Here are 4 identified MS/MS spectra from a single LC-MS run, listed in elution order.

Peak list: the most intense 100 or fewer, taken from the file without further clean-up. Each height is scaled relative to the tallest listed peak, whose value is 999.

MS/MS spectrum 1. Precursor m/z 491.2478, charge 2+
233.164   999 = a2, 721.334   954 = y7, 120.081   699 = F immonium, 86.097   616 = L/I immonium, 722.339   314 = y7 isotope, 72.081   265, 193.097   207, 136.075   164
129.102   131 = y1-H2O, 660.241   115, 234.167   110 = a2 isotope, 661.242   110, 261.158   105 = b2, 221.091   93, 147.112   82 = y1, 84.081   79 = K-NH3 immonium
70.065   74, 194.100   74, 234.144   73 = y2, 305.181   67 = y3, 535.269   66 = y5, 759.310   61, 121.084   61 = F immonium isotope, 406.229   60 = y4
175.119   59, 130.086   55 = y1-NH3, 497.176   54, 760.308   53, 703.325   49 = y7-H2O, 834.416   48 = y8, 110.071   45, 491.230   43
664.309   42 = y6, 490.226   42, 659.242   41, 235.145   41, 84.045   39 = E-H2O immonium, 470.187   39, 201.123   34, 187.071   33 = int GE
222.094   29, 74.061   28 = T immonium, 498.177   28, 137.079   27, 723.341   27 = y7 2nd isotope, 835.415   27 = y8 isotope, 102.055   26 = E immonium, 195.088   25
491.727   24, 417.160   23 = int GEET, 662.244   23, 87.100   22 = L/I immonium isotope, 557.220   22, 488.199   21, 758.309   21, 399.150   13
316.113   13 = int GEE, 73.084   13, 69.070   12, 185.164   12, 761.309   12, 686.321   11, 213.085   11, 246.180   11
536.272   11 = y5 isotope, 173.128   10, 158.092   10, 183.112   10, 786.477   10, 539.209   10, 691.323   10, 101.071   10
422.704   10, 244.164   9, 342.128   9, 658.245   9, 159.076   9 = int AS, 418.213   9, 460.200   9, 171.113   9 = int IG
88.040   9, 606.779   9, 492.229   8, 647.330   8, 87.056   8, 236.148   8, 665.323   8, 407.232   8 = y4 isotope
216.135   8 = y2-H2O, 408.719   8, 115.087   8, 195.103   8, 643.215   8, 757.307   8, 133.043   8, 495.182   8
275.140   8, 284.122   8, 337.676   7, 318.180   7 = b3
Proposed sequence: FIGEETASK
Probability correct: 0.99

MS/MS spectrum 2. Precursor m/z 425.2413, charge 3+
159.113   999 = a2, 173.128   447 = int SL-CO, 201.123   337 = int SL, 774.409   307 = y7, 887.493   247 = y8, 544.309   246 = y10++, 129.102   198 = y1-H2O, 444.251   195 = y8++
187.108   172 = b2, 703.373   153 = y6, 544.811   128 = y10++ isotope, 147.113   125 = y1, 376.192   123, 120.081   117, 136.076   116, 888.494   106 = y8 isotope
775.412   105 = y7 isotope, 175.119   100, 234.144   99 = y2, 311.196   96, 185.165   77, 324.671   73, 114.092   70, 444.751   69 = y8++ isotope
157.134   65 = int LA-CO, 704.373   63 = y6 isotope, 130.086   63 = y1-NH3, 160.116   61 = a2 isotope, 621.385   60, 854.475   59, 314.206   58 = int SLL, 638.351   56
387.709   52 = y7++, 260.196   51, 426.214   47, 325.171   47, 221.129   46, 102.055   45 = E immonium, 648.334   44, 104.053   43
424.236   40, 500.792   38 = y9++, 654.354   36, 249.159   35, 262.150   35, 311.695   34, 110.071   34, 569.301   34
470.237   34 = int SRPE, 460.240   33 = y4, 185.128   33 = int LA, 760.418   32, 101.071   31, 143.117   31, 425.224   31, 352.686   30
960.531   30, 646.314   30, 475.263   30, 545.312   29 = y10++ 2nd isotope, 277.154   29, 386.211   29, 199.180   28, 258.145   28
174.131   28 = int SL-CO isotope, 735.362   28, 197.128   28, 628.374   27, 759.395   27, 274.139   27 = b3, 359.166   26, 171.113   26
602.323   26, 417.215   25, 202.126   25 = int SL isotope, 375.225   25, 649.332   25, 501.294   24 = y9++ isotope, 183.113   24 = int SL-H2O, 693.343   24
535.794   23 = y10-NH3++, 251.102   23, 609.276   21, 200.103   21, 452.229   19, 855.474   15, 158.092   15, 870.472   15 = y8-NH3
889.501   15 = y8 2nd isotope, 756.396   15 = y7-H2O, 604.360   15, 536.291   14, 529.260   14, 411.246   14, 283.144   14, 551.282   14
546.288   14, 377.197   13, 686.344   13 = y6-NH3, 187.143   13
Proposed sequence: SVSLLASRPESK
Probability correct: 0.99

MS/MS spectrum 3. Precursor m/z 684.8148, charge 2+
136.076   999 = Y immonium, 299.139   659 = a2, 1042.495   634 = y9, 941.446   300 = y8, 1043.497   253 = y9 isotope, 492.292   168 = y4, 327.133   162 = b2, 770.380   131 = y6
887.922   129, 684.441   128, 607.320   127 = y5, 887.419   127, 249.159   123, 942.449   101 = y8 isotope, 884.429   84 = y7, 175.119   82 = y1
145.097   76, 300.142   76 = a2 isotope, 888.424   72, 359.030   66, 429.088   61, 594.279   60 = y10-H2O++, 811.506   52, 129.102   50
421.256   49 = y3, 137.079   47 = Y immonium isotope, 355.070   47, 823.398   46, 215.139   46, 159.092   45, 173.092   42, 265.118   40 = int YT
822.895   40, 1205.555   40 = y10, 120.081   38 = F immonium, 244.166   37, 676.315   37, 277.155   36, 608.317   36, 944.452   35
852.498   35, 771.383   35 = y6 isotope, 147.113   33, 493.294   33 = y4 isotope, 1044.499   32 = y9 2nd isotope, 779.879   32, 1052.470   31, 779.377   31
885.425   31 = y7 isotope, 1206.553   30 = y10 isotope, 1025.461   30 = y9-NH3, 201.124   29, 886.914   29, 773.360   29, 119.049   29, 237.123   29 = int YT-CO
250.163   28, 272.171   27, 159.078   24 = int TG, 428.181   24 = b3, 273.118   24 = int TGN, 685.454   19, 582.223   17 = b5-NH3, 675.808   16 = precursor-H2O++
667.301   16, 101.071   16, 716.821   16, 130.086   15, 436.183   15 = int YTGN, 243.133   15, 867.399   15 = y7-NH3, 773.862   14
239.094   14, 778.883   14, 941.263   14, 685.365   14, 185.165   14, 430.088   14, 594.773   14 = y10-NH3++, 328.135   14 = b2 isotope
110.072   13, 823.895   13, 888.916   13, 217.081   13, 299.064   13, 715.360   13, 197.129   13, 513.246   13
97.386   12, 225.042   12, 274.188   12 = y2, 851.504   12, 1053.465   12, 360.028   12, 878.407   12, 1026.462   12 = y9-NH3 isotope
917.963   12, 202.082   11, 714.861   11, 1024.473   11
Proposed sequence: YYTGNYDAFVR
Probability correct: 0.99

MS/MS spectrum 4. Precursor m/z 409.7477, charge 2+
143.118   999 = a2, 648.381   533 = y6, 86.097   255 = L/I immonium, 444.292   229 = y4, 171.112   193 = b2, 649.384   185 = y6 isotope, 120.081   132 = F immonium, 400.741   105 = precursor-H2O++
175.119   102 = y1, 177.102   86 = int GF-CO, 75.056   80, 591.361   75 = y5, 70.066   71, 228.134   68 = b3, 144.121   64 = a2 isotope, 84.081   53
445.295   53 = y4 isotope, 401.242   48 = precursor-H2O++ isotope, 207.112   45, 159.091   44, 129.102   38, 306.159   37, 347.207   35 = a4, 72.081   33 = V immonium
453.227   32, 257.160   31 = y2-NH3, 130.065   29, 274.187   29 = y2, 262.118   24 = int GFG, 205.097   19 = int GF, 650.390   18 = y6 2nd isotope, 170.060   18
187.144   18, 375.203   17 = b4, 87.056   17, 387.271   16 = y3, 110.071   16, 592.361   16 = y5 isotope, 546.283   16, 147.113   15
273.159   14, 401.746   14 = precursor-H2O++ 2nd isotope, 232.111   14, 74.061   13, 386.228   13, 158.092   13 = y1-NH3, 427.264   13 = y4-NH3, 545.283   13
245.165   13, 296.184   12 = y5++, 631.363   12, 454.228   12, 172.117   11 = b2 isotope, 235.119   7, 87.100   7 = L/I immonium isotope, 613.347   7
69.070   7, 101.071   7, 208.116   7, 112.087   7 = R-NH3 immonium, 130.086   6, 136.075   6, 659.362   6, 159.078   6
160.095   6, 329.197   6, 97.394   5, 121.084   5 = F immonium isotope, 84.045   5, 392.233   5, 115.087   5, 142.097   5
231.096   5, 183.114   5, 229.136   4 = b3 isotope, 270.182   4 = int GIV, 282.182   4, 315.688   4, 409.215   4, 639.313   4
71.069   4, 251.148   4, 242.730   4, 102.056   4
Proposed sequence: GIGFGIVR
Probability correct: 0.99

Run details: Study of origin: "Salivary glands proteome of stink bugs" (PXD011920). Comparative proteomics of salivary glands from two phytophagous stink bugs, the invasive brown marmorated stink bug and the native southern green stink bug, to characterise salivary proteins potentially involved in plant-insect interactions. Salivary glands were dissected from mature females of each species and analysed by LC-MS/MS. Protein cleavage by trypsin. The measurements were made on Q Exactive Plus.